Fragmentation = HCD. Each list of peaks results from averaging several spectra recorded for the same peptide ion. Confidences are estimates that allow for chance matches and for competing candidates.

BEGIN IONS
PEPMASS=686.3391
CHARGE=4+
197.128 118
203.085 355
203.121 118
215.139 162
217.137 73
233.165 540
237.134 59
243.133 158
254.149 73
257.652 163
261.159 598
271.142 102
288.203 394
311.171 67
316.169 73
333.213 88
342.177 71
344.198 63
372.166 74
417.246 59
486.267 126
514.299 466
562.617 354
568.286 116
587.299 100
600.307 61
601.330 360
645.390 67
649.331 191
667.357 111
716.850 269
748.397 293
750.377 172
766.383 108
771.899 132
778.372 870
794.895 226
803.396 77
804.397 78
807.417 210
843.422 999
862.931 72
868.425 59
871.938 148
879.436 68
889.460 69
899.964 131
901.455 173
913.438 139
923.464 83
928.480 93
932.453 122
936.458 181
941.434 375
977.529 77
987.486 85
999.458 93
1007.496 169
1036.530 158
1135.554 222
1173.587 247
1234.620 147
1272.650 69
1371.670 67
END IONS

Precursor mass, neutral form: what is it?
Neutral mass = 4 × (m/z − 1.00728) = 2741.327 Da.

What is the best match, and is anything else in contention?
LRSEYEYPVFSHVQAGMFSPELR
Conf.: 99%

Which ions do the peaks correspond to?
internal PV = 197.128 | internal EL-CO = 215.139 | internal HV = 237.134 | internal EL = 243.133 | y4^2 = 257.652 | y2 = 288.203 | internal PVF = 344.198 | internal FSH = 372.166 | y3 = 417.246 | b4 = 486.267 | y4 = 514.299 | y10^2 = 568.286 | y5 = 601.330 | b5 = 649.331 | internal PVFSHV = 667.357 | y6 = 748.397 | a6 = 750.377 | b6 = 778.372 | y14^2 = 803.396 | b13^2 = 804.397 | b14^2 = 868.425 | y7 = 879.436 | y16^2 = 901.455 | a7 = 913.438 | b16^2 = 932.453 | y8 = 936.458 | b7 = 941.434 | y9 = 1007.496 | y10 = 1135.554 | y11 = 1234.620 | precursor^2 = 1371.670

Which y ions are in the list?
y2, y3, y4, y5, y6, y7, y8, y9, y10, y11, y14 and y16.

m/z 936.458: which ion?
Peak at m/z 936.458, assigned y8: the last 8 residues (GMFSPELR), charge 1+.